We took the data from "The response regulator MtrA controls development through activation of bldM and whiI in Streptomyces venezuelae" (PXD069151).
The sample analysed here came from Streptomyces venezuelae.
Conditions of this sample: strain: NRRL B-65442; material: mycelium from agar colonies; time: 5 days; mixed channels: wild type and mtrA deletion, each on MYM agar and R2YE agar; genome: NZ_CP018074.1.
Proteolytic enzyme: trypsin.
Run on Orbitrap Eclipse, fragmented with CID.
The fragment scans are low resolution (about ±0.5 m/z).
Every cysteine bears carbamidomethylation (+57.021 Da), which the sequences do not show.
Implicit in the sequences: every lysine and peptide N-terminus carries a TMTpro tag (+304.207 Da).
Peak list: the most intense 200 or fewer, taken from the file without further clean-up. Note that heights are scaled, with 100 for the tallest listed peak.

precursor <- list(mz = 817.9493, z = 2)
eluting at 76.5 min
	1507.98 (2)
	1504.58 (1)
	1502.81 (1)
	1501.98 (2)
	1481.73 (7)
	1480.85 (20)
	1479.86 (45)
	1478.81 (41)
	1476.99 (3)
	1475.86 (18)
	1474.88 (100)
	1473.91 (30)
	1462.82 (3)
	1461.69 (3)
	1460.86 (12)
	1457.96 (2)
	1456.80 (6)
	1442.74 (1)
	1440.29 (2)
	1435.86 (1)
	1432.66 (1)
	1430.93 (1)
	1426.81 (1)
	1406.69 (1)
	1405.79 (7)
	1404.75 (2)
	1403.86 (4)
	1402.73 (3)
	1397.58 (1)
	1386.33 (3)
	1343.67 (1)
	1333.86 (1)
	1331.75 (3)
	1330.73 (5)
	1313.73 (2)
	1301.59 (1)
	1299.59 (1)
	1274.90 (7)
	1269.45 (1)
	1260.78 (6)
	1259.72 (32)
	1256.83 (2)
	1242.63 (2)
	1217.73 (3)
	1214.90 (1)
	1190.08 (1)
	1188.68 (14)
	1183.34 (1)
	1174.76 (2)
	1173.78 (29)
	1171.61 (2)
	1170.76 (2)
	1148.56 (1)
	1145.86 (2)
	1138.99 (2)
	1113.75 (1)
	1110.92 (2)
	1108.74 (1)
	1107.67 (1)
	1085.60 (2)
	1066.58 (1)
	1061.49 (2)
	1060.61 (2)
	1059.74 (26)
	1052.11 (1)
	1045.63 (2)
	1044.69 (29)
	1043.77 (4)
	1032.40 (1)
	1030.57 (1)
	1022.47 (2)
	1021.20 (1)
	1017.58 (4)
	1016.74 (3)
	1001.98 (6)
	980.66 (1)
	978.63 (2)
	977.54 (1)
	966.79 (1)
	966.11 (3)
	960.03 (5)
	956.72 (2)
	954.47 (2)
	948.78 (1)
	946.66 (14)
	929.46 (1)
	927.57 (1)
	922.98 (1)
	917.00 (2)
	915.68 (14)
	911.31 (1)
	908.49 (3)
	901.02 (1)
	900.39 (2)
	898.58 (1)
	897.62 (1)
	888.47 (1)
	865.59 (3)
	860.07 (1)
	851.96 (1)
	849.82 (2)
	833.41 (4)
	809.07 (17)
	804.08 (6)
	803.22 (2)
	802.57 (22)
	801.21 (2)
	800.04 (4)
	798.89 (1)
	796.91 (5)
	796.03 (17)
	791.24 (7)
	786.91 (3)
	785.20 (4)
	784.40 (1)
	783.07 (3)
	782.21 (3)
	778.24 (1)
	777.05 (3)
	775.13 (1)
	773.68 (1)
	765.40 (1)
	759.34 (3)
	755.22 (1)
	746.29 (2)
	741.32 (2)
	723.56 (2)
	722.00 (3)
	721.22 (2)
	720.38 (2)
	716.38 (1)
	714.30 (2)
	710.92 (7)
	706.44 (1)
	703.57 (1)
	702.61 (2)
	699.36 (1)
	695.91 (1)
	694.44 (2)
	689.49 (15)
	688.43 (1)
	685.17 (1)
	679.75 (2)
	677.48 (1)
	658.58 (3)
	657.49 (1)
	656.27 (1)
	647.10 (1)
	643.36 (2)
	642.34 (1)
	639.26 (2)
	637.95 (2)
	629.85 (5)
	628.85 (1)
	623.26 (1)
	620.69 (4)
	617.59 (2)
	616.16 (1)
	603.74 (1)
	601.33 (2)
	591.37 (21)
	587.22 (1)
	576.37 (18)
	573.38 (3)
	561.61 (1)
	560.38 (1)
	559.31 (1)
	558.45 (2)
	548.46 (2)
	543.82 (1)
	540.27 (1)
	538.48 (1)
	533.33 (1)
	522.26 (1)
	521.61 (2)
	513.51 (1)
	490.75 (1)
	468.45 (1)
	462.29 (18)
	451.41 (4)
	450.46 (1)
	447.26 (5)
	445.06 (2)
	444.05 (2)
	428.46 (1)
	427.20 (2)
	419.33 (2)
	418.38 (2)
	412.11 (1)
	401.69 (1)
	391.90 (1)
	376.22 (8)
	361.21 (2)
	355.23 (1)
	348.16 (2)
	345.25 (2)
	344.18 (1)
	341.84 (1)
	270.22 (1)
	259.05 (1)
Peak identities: y4 at 462.29; y5 +E at 591.37; y6 +E at 720.38; y7 +L at 833.41; y8 +L at 946.66; y9 +L at 1059.74; y10 +E at 1188.68; y11 +A at 1259.72; b1 +A at 376.22; b2 +A at 447.26; b3 +E at 576.37; b4 +L at 689.49; b5 +L at 802.57; b6 +L at 915.68; b7 +E at 1044.69; b8 +E at 1173.78; b9 +T at 1274.90; b11 +GE at 1460.86; y5-H2O at 573.38; y10-H2O at 1170.76; y10-NH3 at 1171.61; b9-H2O at 1256.83; b10-H2O at 1313.73; a7 at 1016.74; precursor-H2O(2+) at 809.07; b7+i at 1045.63; y9+i at 1060.61; b8+i at 1174.76; y11+i at 1260.78; b11+i at 1461.69
Leading candidate: AAELLLEETGER (99%)
Monoisotopic mass: 1633.8848 Da | Mass error: -0.4 ppm | Share of listed intensity explained: 37% | Protein match: LacI family transcriptional regulator (DEJ46_04970, A0A5P2AK14) | Location: 309-320 | Species: Streptomyces venezuelae | Neutral mass: 1633.884 Da | Order not fixed by the main ion series: G10-E11